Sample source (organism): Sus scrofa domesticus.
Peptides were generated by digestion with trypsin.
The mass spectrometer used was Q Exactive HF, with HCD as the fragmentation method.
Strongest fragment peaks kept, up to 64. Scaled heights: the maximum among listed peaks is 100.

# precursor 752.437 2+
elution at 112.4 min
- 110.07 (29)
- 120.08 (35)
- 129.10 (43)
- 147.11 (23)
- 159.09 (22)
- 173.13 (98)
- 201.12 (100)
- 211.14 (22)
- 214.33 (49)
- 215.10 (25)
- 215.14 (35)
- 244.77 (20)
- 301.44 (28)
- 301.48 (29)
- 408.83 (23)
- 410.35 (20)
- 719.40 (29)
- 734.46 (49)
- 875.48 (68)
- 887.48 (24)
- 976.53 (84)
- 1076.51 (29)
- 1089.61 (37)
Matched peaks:
mz,ion
147.11,y1 +K
719.40,y7
875.48,y9 +GV
976.53,y10 +T
1089.61,y11 +L
201.12,b2 +TV
129.10,y1-H2O
173.13,a2
215.10,internal DV
215.14,internal LT
Candidates:
1) TVLTLTGVSTLGDVK (prob. 90%)
Chemical formula: C66H118N16O23; Calculated monoisotopic mass: 1502.8556 Da; Bonds covered: 6 of 14; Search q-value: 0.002; Precursor neutral mass: 1502.859 Da